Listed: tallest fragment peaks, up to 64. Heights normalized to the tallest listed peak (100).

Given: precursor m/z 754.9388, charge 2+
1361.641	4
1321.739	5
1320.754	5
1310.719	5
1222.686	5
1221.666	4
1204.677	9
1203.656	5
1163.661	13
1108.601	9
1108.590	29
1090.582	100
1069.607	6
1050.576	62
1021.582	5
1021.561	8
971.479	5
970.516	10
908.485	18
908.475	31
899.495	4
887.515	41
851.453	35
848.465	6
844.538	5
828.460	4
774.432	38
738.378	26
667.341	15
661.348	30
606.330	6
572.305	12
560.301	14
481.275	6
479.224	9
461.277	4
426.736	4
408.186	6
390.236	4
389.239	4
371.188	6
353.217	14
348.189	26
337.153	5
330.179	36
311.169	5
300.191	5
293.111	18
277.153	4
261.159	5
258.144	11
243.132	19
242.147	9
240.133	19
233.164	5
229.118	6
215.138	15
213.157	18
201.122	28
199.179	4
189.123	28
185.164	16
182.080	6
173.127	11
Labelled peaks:
189.123: y2+
243.132: b2+
371.188: b3+
667.341: b7+
738.378: b8+
851.453: b9+
908.485: b10+
1021.561: b11+
1108.601: b12+
1221.666: b13+
1320.754: b14+
1090.582: b12-H2O+
1203.656: b13-H2O+
1204.677: b13-NH3+
215.138: a2+
240.133: int PAA
242.147: int AIG
258.144: int GLS
300.191: int SLV
311.169: int PAAA
481.275: int PAAAIG
Assignment: LEQGPAAAIGLSLVIG
Posterior probability: 0.99
Competing matches: none close
Mods: none
Calculated monoisotopic mass: 1507.8610 Da
Matched intensity: 38%
Source protein: Bifunctional ligase/repressor BirA (birA, P06709)
Taxon: Escherichia coli
Precursor neutral mass: 1507.863 Da
Termini: one end was not made by the enzyme

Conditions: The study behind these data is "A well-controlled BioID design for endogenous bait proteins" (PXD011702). Taxon: Homo sapiens. HCT116 cells, doxorubicin 1 µM and biotin 50 µM for 24 h, RIPA lysis, streptavidin bead enrichment of biotinylated proteins, on-bead trypsin digestion, label-free LC-MS/MS on Q Exactive (HCD). The peptides come from proteins digested with trypsin. For these measurements the instrument was Q Exactive. Fragments with a clear isotope pattern were recalculated as singly charged ions.